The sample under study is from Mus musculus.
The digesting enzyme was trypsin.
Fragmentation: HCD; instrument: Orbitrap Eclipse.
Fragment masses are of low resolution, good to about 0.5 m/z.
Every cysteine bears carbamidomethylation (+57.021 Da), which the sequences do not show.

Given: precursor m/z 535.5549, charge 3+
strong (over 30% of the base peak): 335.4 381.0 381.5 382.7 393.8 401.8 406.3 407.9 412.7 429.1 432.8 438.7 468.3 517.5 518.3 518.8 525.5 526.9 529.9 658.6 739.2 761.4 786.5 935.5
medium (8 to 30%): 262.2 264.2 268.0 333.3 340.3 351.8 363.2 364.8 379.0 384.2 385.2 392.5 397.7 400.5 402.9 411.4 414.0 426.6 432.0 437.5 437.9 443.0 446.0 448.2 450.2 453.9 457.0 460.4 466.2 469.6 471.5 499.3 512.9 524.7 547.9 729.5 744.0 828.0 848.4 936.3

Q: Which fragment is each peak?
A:
262.2,y2
761.4,y7
381.0,y7^2+
848.4,y8
935.5,y9
468.3,y9^2+
471.5,b8^2+
739.2,y13^2+ or b6-H2O
529.9,prec-H2O^3+
936.3,y9 iso1

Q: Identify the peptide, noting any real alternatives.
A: KCDHESSPGTDEDK, probability 0.98

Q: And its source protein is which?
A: Peptidyl-prolyl cis-trans isomerase G (Ppig, A2AR02), residues 737 to 750.

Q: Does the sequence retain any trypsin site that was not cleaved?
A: 1 left uncut: after K1.

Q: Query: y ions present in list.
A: y2, y7, y8 and y9.